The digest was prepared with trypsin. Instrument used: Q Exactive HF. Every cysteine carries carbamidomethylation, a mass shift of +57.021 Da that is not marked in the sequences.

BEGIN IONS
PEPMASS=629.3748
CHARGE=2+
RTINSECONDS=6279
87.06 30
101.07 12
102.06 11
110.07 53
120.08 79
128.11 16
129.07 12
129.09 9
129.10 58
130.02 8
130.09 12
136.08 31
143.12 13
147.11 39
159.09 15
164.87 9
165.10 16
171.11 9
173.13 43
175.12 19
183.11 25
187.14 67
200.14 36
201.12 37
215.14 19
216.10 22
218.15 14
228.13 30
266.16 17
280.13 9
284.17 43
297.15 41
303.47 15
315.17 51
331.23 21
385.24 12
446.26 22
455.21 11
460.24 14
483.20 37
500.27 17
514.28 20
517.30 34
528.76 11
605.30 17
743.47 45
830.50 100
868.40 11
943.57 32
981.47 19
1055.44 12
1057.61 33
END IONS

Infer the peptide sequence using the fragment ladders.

Given a precursor m/z of 629.3748 and a charge of 2+, the neutral mass equals 1256.735 Da.

y ions read from the C-terminal end; the starting point is water plus a proton (19.018):
y1 147.11: +128.09 = K
y2 218.15: +71.04 = A
y3 331.23: +113.08 = L/I
y4 446.26: +115.03 = D
y5 517.30: +71.04 = A
y7 743.47: +226.17 = tentatively L/I + L/I
y8 830.50: +87.03 = S
y9 943.57: +113.07 = L/I
y10 1057.61: +114.04 = N
End of the y ladder to MH+: 200.13 = a gap that may be L/I + S, or T + V (this step gives no order)

Start at 1.007 (a proton) and follow the b series from the N-terminus:
b2 201.12: +200.11 = a gap that may be L/I + S, or T + V (this step gives no order)
b3 315.17: +114.05 = N

Together the steps give {200.11}NLS{226.17}ADLAK, with each open stretch written as its mass. L = Leu or Ile.

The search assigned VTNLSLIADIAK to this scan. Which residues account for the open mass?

200.11: VT, 200.116 by calculation
226.17: LI, 226.168 by calculation
Calculated mass 1256.734 Da; observed 1256.735 Da.

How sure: 0.99
Explained peaks: 87.06 immonium N, 129.10 y1-H2O, 130.09 y1-NH3, 147.11 y1, 173.13 a2, 183.11 b2-H2O, 200.14 y2-H2O, 201.12 b2, 216.10 internal TN, 218.15 y2, 228.13 internal NL, 297.15 b3-H2O, 315.17 b3, 331.23 y3, 385.24 internal SLIA, 446.26 y4, 500.27 y5-NH3, 517.30 y5, 743.47 y7, 830.50 y8, 943.57 y9, 1057.61 y10